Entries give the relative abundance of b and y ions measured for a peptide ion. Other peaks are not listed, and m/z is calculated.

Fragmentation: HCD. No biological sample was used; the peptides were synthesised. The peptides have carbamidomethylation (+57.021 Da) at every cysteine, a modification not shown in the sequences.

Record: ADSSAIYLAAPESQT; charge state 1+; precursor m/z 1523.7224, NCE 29
561.2515 (rel. 1.00) [y_5]
632.2886 (rel. 0.41) [y_6]
892.4411 (rel. 0.23) [b_9]
708.3199 (rel. 0.19) [b_7]
821.4039 (rel. 0.17) [b_8]
963.4782 (rel. 0.16) [b_10]
545.2566 (rel. 0.15) [b_6]
432.1725 (rel. 0.11) [b_5]
335.1561 (rel. 0.06) [y_3]
816.4098 (rel. 0.06) [y_8]
703.3257 (rel. 0.05) [y_7]
979.4731 (rel. 0.05) [y_9]
361.1354 (rel. 0.03) [b_4]
248.1241 (rel. 0.02) [y_2]
464.1987 (rel. 0.01) [y_4]
274.1034 (rel. 0.01) [b_3]

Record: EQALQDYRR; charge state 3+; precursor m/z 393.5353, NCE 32
461.2487 (rel. 1.00) [y_7^2+]
247.6453 (rel. 0.89) [y_3^2+]
425.7301 (rel. 0.49) [y_6^2+]
369.1881 (rel. 0.44) [y_5^2+]
175.1190 (rel. 0.25) [y_1]
305.1588 (rel. 0.13) [y_4^2+]
494.2834 (rel. 0.07) [y_3]
525.2780 (rel. 0.05) [y_8^2+]
609.3104 (rel. 0.04) [y_4]
737.3689 (rel. 0.02) [y_5]
258.1085 (rel. 0.02) [b_2]
331.2201 (rel. 0.01) [y_2]
329.1456 (rel. 0.01) [b_3]
166.1137 (rel. 0.01) [y_2^2+]
685.3151 (rel. 0.01) [b_6]

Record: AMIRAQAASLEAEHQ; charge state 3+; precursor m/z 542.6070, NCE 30
613.2576 (rel. 1.00) [y_5]
284.1353 (rel. 0.65) [y_2]
484.2150 (rel. 0.60) [y_4]
900.4720 (rel. 0.58) [b_9]
147.0764 (rel. 0.54) [y_1]
712.3680 (rel. 0.53) [y_13^2+]
543.3072 (rel. 0.51) [b_5]
742.4028 (rel. 0.50) [b_7]
813.3737 (rel. 0.48) [y_7]
726.3417 (rel. 0.47) [y_6]
671.3657 (rel. 0.28) [b_6]
371.7051 (rel. 0.20) [b_7^2+]
413.1779 (rel. 0.18) [y_3]
450.7396 (rel. 0.16) [b_9^2+]
363.6745 (rel. 0.14) [y_6^2+]
336.1865 (rel. 0.12) [b_6^2+]
203.0849 (rel. 0.10) [b_2]
777.8883 (rel. 0.09) [y_14^2+]
884.4108 (rel. 0.09) [y_8]
655.8260 (rel. 0.08) [y_12^2+]
1013.5561 (rel. 0.06) [b_10]
407.2236 (rel. 0.06) [b_8^2+]
472.2701 (rel. 0.06) [b_4]
507.2817 (rel. 0.05) [b_10^2+]
955.4479 (rel. 0.04) [y_9]
272.1572 (rel. 0.04) [b_5^2+]

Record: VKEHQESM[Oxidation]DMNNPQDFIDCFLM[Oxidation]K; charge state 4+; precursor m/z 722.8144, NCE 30
730.3007 (rel. 1.00) [b_12^2+]
829.3583 (rel. 0.70) [y_6]
829.3711 (rel. 0.70) [y_13^2+]
673.2792 (rel. 0.33) [b_11^2+]
900.3698 (rel. 0.31) [b_15^2+]
942.4423 (rel. 0.29) [y_7]
715.3282 (rel. 0.25) [y_11^2+]
1204.5377 (rel. 0.24) [y_9]
714.3314 (rel. 0.23) [y_5]
1089.5107 (rel. 0.17) [y_8]
294.1482 (rel. 0.14) [y_2]
973.9040 (rel. 0.14) [b_16^2+]
550.7375 (rel. 0.13) [b_9^2+]
519.5538 (rel. 0.13) [b_13^3+]
147.1128 (rel. 0.11) [y_1]
407.2323 (rel. 0.10) [y_3]
487.2029 (rel. 0.08) [b_12^3+]
778.8270 (rel. 0.08) [b_13^2+]
554.3007 (rel. 0.07) [y_4]
842.8563 (rel. 0.07) [b_14^2+]
751.3734 (rel. 0.06) [b_6]
1459.5940 (rel. 0.06) [b_12]
616.2578 (rel. 0.05) [b_10^2+]
376.1903 (rel. 0.05) [b_6^2+]
600.5823 (rel. 0.05) [b_15^3+]
471.7248 (rel. 0.04) [y_7^2+]
494.2722 (rel. 0.04) [b_4]
228.1707 (rel. 0.04) [b_2]
415.1828 (rel. 0.04) [y_6^2+]
622.3307 (rel. 0.03) [b_5]

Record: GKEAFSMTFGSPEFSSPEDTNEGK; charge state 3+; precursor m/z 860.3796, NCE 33
889.3898 (rel. 1.00) [y_8]
445.1985 (rel. 0.39) [y_8^2+]
1063.4539 (rel. 0.36) [y_10]
976.4218 (rel. 0.33) [y_9]
548.2675 (rel. 0.26) [y_5]
663.2944 (rel. 0.24) [y_6]
1210.5222 (rel. 0.20) [y_11]
1143.5139 (rel. 0.16) [b_11]
447.2198 (rel. 0.14) [y_4]
792.3370 (rel. 0.14) [y_7]
204.1343 (rel. 0.13) [y_2]
718.8124 (rel. 0.10) [y_13^2+]
533.2719 (rel. 0.10) [b_5]
186.1237 (rel. 0.10) [b_2]
315.1663 (rel. 0.10) [b_3]
1436.6176 (rel. 0.08) [y_13]
333.1768 (rel. 0.08) [y_3]
488.7145 (rel. 0.06) [y_9^2+]
751.3444 (rel. 0.06) [b_7]
1369.6093 (rel. 0.06) [b_13]
852.3920 (rel. 0.06) [b_8]
386.2034 (rel. 0.06) [b_4]
620.3038 (rel. 0.06) [b_6]
999.4604 (rel. 0.05) [b_9]
1339.5648 (rel. 0.05) [y_12]
1056.4819 (rel. 0.04) [b_10]
147.1128 (rel. 0.04) [y_1]
685.3083 (rel. 0.03) [b_13^2+]
802.3585 (rel. 0.01) [b_15^2+]

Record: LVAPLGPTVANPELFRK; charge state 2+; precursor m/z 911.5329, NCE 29
769.9381 (rel. 1.00) [y_14^2+]
805.4567 (rel. 0.48) [y_15^2+]
1271.7107 (rel. 0.32) [y_11]
664.8697 (rel. 0.27) [y_12^2+]
1328.7321 (rel. 0.27) [y_12]
974.5418 (rel. 0.22) [y_8]
213.1598 (rel. 0.18) [b_2]
789.4617 (rel. 0.18) [y_6]
636.3589 (rel. 0.13) [y_11^2+]
1538.8689 (rel. 0.13) [y_14]
903.5047 (rel. 0.11) [y_7]
284.1969 (rel. 0.08) [b_3]
551.3552 (rel. 0.07) [b_6]
1441.8162 (rel. 0.06) [y_13]
721.4117 (rel. 0.06) [y_13^2+]
381.2496 (rel. 0.05) [b_4]
1073.6102 (rel. 0.05) [y_9]
450.2823 (rel. 0.04) [y_3]
1174.6578 (rel. 0.03) [y_10]
563.3664 (rel. 0.03) [y_4]
1609.9060 (rel. 0.03) [y_15]
303.2139 (rel. 0.03) [y_2]
494.3337 (rel. 0.02) [b_5]
147.1128 (rel. 0.01) [y_1]
854.9908 (rel. 0.01) [y_16^2+]
1033.6040 (rel. 0.01) [b_11]
692.4090 (rel. 0.01) [y_5]
919.5612 (rel. 0.01) [b_10]

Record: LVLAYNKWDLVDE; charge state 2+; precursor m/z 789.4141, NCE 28
213.1598 (rel. 1.00) [b_2]
263.0874 (rel. 0.96) [y_2]
326.2438 (rel. 0.39) [b_3]
1103.5884 (rel. 0.28) [b_9]
1216.6725 (rel. 0.23) [b_10]
397.2809 (rel. 0.19) [b_4]
148.0604 (rel. 0.17) [y_1]
1365.6685 (rel. 0.17) [y_11]
1181.5474 (rel. 0.17) [y_9]
1252.5845 (rel. 0.15) [y_10]
552.2979 (rel. 0.15) [b_9^2+]
362.1558 (rel. 0.14) [y_3]
1018.4840 (rel. 0.11) [y_8]
1315.7408 (rel. 0.11) [b_11]
608.8398 (rel. 0.07) [b_10^2+]
560.3442 (rel. 0.05) [b_5]
988.5615 (rel. 0.04) [b_8]
904.4411 (rel. 0.04) [y_7]
475.2399 (rel. 0.03) [y_4]
674.3872 (rel. 0.03) [b_6]
802.4822 (rel. 0.03) [b_7]
683.3379 (rel. 0.02) [y_11^2+]
658.3741 (rel. 0.02) [b_11^2+]
1430.7678 (rel. 0.02) [b_12]
715.8876 (rel. 0.02) [b_12^2+]
591.2773 (rel. 0.01) [y_9^2+]
1464.7369 (rel. 0.01) [y_12]
732.8721 (rel. 0.01) [y_12^2+]